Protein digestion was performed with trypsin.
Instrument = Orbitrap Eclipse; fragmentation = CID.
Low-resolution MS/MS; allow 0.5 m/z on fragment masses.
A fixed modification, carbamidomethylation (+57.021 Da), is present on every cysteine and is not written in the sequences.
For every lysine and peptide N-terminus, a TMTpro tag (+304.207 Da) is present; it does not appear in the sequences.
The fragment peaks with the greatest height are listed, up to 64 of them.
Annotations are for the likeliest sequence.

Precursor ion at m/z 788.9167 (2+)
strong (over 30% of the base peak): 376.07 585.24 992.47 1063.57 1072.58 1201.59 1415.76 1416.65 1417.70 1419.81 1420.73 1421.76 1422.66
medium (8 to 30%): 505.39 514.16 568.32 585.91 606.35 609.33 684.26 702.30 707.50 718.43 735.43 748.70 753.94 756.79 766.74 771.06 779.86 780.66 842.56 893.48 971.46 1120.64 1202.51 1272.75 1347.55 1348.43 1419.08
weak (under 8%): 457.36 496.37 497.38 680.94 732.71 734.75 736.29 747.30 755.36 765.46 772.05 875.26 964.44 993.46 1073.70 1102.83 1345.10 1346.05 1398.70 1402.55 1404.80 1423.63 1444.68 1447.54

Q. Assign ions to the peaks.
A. 457.36 y(4) | 514.16 y(5) +G | 585.24 y(6) +A | 684.26 y(7) +V | 755.36 y(8) +A | 842.56 y(9) +S | 971.46 y(10) +E | 1072.58 y(11) +T | 1201.59 y(12) +E | 376.07 b(1) +A | 505.39 b(2) +E | 606.35 b(3) +T | 735.43 b(4) +E | 893.48 b(6) +SA | 992.47 b(7) +V | 1063.57 b(8) +A | 1120.64 b(9) +G | 1402.55 b(12) +PQG | 496.37 y(5)-18 | 568.32 y(6)-17 | 707.50 a(4) | 779.86 precursor-18^2 | 736.29 b(4)+i | 993.46 b(7)+i | 1073.70 y(11)+i | 1202.51 y(12)+i

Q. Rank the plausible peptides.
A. AETESAVAGPQGR [99%]

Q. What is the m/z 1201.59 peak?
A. The peak at m/z 1201.59 comes from y(12), that is, the last 12 residues (ETESAVAGPQGR), charge 1+.